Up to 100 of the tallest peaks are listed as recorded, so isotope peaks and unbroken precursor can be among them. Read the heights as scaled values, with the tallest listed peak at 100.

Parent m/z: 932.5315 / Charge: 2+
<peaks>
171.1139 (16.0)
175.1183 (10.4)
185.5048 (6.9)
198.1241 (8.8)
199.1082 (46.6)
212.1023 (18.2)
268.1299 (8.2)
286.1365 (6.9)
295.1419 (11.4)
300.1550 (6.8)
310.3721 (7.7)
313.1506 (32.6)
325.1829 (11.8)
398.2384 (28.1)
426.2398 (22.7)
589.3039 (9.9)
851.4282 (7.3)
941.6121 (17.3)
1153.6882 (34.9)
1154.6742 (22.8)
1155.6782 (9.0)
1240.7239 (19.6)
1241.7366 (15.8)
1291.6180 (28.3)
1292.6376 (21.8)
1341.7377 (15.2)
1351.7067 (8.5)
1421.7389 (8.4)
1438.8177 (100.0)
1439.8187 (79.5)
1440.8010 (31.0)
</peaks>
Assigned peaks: y14 1438.8177 | y14 iso1 1439.8187 | b2 199.1082 | y11 1153.6882 | b3 313.1506 | a4 398.2384 | b4 426.2398 | y12 1240.7239 | int. PN 212.1023 | y9 941.6121 | a2 171.1139 | y12 iso1 1241.7366 | b3-H2O 295.1419 | y1 175.1183 | int. PTS-H2O 268.1299 | int. PTS 286.1365
Best match: TPNLPTSPDAVVIVATLR
Chance of being right: 90%
Theoretical neutral mass: 1863.0466 Da
From protein: Formate--tetrahydrofolate ligase (fhs, Q04K90)
Species: Streptococcus pneumoniae

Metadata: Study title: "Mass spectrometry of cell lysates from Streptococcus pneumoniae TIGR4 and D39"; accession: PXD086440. Organisms in this study: Streptococcus pneumoniae TIGR4 and Streptococcus pneumoniae D39. Sample conditions: strain: D39; genotype: wild type; material: cell lysate; extract: size-exclusion fractions 4-5, >10 kDa, SDS-PAGE band. The protease used was trypsin. Instrument | Q Exactive HF.